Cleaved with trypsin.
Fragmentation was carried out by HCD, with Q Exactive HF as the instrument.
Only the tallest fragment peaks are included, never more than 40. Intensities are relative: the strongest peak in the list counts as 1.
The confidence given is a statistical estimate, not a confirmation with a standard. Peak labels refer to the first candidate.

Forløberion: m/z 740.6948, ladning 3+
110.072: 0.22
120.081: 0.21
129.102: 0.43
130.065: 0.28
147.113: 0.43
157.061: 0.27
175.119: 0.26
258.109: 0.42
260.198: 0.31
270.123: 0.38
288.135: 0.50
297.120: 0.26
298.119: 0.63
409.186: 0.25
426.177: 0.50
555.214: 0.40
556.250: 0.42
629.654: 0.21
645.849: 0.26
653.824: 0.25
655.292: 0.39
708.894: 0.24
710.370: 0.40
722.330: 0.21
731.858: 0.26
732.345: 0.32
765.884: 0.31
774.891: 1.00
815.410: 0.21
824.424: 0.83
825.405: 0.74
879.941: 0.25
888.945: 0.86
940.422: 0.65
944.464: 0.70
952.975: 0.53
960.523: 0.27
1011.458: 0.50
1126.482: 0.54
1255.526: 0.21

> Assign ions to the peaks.
147.113 [y1], 260.198 [y2], 645.849 [y11^2], 710.370 [y12^2], 774.891 [y13^2], 824.424 [y14^2], 888.945 [y15^2], 952.975 [y16^2], 129.102 [y1-H2O], 765.884 [y13-H2O^2], 879.941 [y15-H2O^2], 944.464 [y16-NH3^2], 298.119 [b2-H2O], 426.177 [b3-H2O], 555.214 [b4-H2O], 288.135 [a2], 258.109 [internal QE]

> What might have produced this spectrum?
EWQEVEESDKTQQETLLK (confident)

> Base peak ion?
m/z 774.891 is labelled y13^2, which refers to the last 13 residues (EESDKTQQETLLK), charge 2+.

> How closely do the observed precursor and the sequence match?
Compared with the calculated m/z (740.6937), the error amounts to +1.4 ppm.

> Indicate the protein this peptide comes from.
26S proteasome non-ATPase regulatory subunit 2 (A0A8D3BG41), residues 193 to 210; it is shared, with other genes numbering 6.

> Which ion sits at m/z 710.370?
That peak, m/z 710.370, is y12^2: the last 12 residues (ESDKTQQETLLK), charge 2+.